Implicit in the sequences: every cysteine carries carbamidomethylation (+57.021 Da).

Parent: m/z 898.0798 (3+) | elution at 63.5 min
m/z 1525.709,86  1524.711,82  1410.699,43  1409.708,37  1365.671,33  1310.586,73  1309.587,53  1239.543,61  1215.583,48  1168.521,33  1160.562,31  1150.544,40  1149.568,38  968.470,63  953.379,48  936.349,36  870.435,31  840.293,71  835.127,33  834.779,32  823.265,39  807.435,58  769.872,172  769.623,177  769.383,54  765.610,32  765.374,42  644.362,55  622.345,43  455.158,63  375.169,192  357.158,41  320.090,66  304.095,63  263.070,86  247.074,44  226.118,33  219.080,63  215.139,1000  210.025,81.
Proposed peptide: DM(+15.99)GYGNWISKPQEEKN(+0.98)FYLCPV
Certainty: tentative, 60%
Close rivals: DM(+15.99)GYGNWISKPQ(+0.98)EEKNFYLCPV, speculative, 10%; something else, speculative, 30%
The fragments leave the site open.
Peak labels (top candidate):
ion	m/z
y2	215.14
internal PQ	226.12
b2	263.07
b3	320.09
y3-H2O	357.16
y3	375.17
b7-NH3	823.27
b7	840.29
y14++	870.44
b8-NH3	936.35
b8	953.38
b10	1168.52
y20++	1215.58
b20++	1239.54
y12	1524.71
y12 iso1	1525.71

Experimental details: Organism: Homo sapiens. The sample: strain: HEK-293T; material: cells. Proteins were proteolysed with trypsin. The mass spectrometer used was Q Exactive, with HCD as the fragmentation method.